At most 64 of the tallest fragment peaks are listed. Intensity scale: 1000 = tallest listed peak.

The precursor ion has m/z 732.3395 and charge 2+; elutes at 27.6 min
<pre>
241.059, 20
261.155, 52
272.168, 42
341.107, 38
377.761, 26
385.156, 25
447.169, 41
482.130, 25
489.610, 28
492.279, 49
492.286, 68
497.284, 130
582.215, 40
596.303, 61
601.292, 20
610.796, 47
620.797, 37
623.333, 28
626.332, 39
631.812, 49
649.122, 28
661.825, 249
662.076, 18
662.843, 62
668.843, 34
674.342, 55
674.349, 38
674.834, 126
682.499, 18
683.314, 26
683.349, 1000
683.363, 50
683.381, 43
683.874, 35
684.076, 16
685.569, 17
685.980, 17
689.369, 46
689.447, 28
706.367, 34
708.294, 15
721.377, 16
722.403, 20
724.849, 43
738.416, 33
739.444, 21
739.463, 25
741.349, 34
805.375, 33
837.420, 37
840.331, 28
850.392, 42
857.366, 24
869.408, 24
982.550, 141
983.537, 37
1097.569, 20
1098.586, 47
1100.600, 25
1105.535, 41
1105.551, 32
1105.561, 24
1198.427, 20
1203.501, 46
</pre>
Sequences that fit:
1. AS(ph)QDPFLQHVNK	high
Modifications: phosphorylation on S2
Formula: C61H95N18O22P
Precursor error: +2.6 ppm
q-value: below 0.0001
Protein: U3 small nucleolar RNA-associated protein 25 homolog (UTP25, Q68CQ4)
Organism: Homo sapiens
Stretches of unproven order: A1-Q3, P5-F6, L7-Q8, H9-V10, N11-K12
Assigned peaks: 683.349 [precursor-H3PO4(2+)], 982.550 [y8], 497.284 [y4], 261.155 [y2], 1203.501 [b10], 1105.535 [b10-H3PO4], 741.349 [b7-H3PO4], 738.416 [y6], 482.130 [b4], 869.408 [b8-H3PO4], 1097.569 [y9]

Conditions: This one is from Homo sapiens. Conditions of this sample: strain: HEK293T; material: cell lysate; extract: TiO2 phosphopeptide enrichment; genotype: GFP only (control). For digestion, trypsin was used.